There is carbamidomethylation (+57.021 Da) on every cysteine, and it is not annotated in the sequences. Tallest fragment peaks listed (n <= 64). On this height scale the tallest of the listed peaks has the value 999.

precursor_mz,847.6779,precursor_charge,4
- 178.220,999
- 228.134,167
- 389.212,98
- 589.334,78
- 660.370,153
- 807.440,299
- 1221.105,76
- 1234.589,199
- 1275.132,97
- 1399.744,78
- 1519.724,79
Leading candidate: VQLSGPQEAEK(+114.04)YVLHMIEDGEIFASINQK
ID confidence: 90%
Formula: C149H235N39O49S; Precursor mass error: +0.2 ppm; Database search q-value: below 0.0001; Measured neutral mass: 3386.682 Da
Explained peaks:
389.21,y3
589.33,y5
660.37,y6
807.44,y7
1275.13,y21²⁺
228.13,b2
1234.59,b21²⁺

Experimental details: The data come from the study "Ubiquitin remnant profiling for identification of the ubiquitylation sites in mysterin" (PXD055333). Biological source: Homo sapiens. The study maps ubiquitylation sites in the ubiquitin ligase mysterin by ubiquitin remnant (K-ε-GG) profiling. HEK293T cells transiently expressed FLAG-tagged wild-type mysterin or its RING finger, RZ finger, ATPase, or combined mutants, or an empty mock control, each in duplicate. Recorded for this sample: strain: HEK293T; material: cells; genotype: mysterin wild type overexpression; extract: K-ε-GG ubiquitin remnant peptide enrichment. The digesting enzyme was trypsin. MS2 spectra: HCD, acquired on Orbitrap Fusion Lumos.